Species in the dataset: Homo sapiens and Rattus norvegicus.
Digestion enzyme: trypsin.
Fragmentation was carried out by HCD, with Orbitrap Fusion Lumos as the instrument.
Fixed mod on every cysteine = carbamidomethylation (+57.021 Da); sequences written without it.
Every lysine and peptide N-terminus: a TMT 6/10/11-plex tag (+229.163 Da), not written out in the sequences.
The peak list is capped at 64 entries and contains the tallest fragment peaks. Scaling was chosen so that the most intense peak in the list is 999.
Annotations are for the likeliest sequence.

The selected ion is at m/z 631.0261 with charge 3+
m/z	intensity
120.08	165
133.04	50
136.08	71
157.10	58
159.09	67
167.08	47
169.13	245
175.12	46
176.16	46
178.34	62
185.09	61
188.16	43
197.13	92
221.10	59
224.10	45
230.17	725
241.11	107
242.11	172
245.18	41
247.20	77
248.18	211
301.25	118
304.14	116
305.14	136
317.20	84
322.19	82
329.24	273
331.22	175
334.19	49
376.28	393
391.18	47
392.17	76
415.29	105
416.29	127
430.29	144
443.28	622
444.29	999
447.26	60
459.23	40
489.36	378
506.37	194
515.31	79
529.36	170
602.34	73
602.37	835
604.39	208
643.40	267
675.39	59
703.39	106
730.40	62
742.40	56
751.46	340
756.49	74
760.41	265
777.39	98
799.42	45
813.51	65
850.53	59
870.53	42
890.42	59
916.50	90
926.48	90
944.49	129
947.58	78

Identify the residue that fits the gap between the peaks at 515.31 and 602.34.
The step is 87.03; serine (S) has residue mass 87.03 and matches it.

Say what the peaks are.
376.28,y1 +K
489.36,y2 +I
245.18,y2^2
604.39,y3 +D
751.46,y4 +F
850.53,y5 +V
947.58,y6 +P
331.22,b1 +T
515.31,b3 +PS
602.34,b4 +S
703.39,b5 +T
760.41,b6 +G
944.49,b8 +PS
742.40,b6-H2O
926.48,b8-H2O
675.39,a5
916.50,a8
459.23,internal-PVFD
120.08,immonium F
230.17,intact tag

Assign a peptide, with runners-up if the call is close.
TPSSTGPSPVFDIK (confidence 0.99)

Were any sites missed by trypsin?
No missed sites.

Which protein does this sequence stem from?
Receptor-type tyrosine-protein phosphatase eta (PTPRJ, Q12913, Homo sapiens), residues 113 to 126.

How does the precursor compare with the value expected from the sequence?
A theoretical m/z of 631.0241 puts the error at +3.2 ppm.

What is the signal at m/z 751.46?
m/z 751.46 = y4; the last 4 residues (FDIK), charge 1+.